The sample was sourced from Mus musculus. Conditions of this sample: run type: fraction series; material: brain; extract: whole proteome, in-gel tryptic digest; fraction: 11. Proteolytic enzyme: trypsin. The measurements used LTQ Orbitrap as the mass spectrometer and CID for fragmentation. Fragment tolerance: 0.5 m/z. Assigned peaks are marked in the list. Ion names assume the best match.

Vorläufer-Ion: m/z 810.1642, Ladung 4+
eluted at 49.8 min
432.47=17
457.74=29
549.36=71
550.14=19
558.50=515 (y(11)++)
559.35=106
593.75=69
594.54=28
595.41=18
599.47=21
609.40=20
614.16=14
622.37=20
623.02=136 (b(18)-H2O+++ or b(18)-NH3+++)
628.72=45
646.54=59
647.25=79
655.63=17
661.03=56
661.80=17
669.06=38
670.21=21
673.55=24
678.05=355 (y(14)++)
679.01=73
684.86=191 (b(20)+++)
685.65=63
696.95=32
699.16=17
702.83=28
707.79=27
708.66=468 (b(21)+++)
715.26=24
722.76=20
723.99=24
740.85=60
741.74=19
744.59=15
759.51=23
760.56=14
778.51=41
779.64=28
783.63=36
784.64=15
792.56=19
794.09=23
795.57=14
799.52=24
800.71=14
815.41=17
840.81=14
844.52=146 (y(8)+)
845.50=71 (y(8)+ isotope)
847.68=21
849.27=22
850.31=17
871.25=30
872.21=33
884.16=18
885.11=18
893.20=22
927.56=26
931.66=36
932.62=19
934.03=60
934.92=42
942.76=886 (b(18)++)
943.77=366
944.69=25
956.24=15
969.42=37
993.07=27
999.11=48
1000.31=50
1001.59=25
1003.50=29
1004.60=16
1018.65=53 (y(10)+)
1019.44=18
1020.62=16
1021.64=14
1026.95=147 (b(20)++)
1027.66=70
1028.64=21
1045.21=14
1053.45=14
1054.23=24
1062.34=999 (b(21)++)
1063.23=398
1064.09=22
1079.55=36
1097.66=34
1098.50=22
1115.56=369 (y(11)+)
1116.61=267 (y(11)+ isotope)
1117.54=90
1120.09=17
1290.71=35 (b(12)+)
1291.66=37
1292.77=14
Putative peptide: ADPVLLN(deam)N(deam)HSNLKPAPTVPAAPSSPDATSEPK
Confidence: 70%
Alternative assignments: ADPVLLN(deam)NHSN(deam)LKPAPTVPAAPSSPDATSEPK - 10%; ADPVLLNN(deam)HSN(deam)LKPAPTVPAAPSSPDATSEPK - 10%
The doubt is over which residue is modified.
Protein: Cell cycle exit and neuronal differentiation protein 1 (Cend1, Q9JKC6) | Residues: 67-98 | Precursor neutral mass: 3236.628 Da